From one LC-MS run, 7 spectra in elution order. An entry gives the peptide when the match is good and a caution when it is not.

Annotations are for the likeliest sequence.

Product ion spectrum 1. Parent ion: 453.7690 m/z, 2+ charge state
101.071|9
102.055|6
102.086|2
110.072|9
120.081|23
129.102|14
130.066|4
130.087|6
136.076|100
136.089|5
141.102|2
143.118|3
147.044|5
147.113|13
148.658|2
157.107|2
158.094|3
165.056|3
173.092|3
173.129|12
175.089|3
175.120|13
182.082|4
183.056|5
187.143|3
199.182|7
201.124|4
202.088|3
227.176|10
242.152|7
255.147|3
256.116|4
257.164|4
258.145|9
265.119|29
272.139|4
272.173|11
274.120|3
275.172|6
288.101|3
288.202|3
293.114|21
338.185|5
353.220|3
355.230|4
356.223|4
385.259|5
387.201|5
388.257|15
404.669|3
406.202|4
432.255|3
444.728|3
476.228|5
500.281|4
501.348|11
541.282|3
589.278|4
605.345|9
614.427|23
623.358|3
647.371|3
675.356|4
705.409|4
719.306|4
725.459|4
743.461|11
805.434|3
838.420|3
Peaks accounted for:
Imm-Y	136.076
a2	265.119
y5	614.427
b2	293.114
y3	388.257
y1-H2O	129.102
y1	147.113
internal II	227.176
Imm-Q	101.071
y2-NH3	258.145
internal LQ	242.152
internal II-CO	199.182
y2	275.172
y1-NH3	130.087
Imm-E	102.055
b3	406.202
y2-H2O	257.164
y6-H2O	725.459
Peptide: YEIILQK
Reliability: 99%
Also possible: none
Matched intensity: 54%
Protein: Exocyst complex component EXO70 (EXO70, P19658)

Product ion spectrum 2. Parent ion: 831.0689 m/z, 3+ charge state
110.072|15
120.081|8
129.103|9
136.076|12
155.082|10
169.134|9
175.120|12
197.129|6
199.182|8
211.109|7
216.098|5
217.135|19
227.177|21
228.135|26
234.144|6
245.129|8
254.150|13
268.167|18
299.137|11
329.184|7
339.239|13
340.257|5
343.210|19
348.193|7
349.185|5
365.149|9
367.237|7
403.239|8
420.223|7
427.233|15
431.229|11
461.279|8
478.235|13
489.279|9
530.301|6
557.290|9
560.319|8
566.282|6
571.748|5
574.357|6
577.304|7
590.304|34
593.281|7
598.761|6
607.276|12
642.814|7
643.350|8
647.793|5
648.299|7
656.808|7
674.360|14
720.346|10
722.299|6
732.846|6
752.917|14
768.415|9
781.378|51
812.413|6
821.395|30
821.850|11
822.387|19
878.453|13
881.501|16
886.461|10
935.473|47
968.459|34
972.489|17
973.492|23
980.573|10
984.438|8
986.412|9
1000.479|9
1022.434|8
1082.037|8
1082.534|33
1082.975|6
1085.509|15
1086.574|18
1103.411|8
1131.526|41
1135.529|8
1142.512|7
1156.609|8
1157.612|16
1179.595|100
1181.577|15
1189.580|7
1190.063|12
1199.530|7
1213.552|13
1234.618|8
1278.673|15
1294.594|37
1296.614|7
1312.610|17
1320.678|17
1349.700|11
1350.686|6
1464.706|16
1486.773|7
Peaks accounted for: no ion series assigned
Peptide: unknown

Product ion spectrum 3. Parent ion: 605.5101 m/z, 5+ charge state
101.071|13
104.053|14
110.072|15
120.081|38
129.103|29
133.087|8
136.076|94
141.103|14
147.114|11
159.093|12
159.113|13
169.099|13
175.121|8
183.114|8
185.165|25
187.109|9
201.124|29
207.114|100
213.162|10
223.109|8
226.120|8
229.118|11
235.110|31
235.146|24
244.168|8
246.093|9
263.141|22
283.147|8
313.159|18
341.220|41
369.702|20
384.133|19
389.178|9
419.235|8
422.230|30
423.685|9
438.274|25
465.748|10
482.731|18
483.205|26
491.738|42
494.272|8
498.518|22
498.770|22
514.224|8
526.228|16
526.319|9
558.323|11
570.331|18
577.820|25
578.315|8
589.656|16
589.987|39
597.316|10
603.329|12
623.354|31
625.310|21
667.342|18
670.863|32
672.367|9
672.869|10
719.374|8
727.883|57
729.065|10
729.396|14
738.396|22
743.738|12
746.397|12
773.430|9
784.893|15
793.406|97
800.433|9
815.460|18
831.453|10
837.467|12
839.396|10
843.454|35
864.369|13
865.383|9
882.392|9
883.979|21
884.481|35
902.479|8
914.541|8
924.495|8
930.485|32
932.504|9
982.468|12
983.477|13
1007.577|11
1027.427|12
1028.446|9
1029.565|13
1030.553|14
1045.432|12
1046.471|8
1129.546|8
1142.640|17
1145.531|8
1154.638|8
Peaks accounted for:
Imm-Y	136.076
y7	843.454
y16^2+ 13C	884.481
y8	930.485
y7^2+	422.230
b4	483.205
y16^2+	883.979
internal PAGYHV	625.310
b3	384.133
y10	1142.640
y16^3+	589.656
Imm-H	110.072
Imm-M	104.053
b8-H2O	864.369
y9	1029.565
y20^3+	743.738
y6	746.397
b9-H2O	1027.427
y8^2+	465.748
y4	526.319
b8	882.392
b7-H2O^2+	389.178
y1	175.121
internal PAG	226.120
b9-H2O^2+	514.224
Peptide: DMHVPNTSYVIPAGYHVLVSPGYTHLR
Reliability: 99%
Also possible: none
Matched intensity: 27%
Protein: Lanosterol 14-alpha demethylase CYP51 (ERG11, P10614)

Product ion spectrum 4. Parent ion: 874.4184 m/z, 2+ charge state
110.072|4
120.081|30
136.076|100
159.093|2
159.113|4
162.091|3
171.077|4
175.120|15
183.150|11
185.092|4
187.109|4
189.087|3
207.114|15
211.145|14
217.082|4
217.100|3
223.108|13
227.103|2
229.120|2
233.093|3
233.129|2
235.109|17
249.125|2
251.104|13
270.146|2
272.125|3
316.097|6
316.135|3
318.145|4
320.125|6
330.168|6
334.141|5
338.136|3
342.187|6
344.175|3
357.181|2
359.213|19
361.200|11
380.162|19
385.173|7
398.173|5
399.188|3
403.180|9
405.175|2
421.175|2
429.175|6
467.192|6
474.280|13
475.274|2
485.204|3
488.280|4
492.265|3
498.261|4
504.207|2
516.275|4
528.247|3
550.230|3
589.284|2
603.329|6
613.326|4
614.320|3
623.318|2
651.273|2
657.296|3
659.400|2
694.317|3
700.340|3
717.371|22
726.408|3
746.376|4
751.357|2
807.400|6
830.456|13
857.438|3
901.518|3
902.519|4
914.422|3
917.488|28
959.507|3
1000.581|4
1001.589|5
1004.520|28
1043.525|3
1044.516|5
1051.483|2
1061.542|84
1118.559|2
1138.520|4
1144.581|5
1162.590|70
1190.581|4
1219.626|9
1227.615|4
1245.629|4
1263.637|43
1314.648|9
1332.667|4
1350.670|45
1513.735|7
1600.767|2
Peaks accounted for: no ion series assigned
Peptide: no confident match

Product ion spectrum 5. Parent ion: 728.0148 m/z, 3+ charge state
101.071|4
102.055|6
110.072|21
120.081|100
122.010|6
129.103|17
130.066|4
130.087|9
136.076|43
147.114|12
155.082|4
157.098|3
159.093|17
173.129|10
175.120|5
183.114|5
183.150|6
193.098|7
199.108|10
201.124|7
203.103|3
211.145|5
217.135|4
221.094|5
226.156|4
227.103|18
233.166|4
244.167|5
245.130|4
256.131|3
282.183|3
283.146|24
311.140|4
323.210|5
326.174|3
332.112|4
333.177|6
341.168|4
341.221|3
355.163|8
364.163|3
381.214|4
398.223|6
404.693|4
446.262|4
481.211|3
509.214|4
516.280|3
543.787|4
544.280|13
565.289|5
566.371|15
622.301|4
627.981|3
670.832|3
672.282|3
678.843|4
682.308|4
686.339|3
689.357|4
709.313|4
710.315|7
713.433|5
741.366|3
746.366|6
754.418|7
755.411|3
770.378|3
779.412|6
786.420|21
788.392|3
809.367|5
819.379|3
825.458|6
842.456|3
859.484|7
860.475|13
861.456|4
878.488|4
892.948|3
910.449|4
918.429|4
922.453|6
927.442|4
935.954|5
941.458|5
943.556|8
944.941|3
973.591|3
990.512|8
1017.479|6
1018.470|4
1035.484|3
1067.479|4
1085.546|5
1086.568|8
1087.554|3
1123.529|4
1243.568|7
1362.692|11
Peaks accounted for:
Imm-F	120.081
Imm-Y	136.076
a2	283.146
y7	786.420
Imm-H	110.072
Imm-W	159.093
y1-H2O	129.103
y1	147.114
y12	1362.692
y1-NH3	130.087
y9	990.512
y17^2+	1017.479
Imm-E	102.055
y3	333.177
y16^2+	935.954
b2	311.140
Imm-Q	101.071
y2-NH3^2+	130.066
internal PG	155.082
y4	446.262
internal ENQH	509.214
y6	689.357
internal PF-CO	217.135
internal PF	245.130
y16-NH3^2+	927.442
y13-H2O^2+	741.366
b16-NH3^2+	944.941
Peptide: FYENQHPFQGFPGWLGEK with an M+1 precursor
Reliability: 85%
Also possible: none
Matched intensity: 48%

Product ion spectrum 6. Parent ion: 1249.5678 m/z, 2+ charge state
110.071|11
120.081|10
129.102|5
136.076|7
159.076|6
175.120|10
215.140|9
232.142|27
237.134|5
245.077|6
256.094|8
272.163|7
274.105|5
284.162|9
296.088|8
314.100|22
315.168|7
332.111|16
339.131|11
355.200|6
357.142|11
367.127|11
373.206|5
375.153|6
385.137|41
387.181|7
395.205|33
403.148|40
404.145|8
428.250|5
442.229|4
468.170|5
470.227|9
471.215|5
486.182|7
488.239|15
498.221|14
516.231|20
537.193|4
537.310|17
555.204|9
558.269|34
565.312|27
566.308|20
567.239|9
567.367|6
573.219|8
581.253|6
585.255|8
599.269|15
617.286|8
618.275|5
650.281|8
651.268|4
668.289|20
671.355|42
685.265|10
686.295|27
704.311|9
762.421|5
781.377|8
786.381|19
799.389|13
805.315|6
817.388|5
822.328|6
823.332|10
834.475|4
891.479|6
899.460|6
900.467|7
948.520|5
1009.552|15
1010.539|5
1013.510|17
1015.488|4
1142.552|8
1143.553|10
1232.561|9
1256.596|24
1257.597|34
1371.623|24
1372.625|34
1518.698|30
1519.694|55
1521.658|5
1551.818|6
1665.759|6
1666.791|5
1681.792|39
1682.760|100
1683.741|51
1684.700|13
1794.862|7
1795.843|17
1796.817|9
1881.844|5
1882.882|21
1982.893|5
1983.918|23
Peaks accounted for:
y5	671.355
b4-H2O	385.137
b4	403.148
y4	558.269
y11 13C	1372.625
y10 13C	1257.597
y3	395.205
y12	1518.698
y2	232.142
b7-H2O	686.295
y10	1256.596
y11	1371.623
b3-H2O	314.100
b5	516.231
y6	786.381
y8	1013.510
b3	332.111
a5	488.239
b6-H2O	599.269
b5-H2O	498.221
b8-H2O	799.389
y1	175.120
Imm-F	120.081
y9 13C	1143.553
b7	704.311
y9	1142.552
internal DSA-H2O	256.094
b6	617.286
internal SAI	272.163
Imm-Y	136.076
y7	899.460
b2	245.077
a4	375.153
internal DSA	274.105
b8	817.388
Peptide: EDSAITSIYFDNENLDLYYGR
Reliability: 99%
Also possible: none
Matched intensity: 45%
Protein: Vacuolar transporter chaperone complex subunit 4 (VTC4, P47075)

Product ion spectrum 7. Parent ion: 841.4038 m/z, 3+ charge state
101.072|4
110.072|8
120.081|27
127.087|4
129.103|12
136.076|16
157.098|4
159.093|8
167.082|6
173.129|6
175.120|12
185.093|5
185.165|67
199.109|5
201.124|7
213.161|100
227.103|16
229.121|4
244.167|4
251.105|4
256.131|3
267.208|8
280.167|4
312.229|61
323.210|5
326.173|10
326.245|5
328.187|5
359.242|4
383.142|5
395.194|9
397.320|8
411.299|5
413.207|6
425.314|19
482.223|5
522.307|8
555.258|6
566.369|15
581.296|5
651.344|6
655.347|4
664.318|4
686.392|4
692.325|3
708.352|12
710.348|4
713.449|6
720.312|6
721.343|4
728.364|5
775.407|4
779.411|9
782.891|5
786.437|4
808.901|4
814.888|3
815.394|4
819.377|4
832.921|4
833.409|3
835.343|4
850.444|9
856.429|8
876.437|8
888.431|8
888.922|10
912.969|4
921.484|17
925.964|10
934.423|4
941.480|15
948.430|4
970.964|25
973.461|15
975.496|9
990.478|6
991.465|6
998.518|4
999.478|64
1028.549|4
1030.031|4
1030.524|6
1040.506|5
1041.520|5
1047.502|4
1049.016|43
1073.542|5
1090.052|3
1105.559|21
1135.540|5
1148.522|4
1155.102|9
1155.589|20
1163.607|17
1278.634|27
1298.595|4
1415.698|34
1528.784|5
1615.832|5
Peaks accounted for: no ion series assigned
Peptide: not identified

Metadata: Sample: Saccharomyces cerevisiae. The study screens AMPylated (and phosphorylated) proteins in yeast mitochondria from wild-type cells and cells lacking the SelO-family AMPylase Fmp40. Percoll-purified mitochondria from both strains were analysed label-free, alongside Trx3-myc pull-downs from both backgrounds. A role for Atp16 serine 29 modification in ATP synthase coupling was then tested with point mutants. Conditions of this sample: material: mitochondria; method: Orbitrap Exploris 480, DDA positive mode. Digestion was done with trypsin.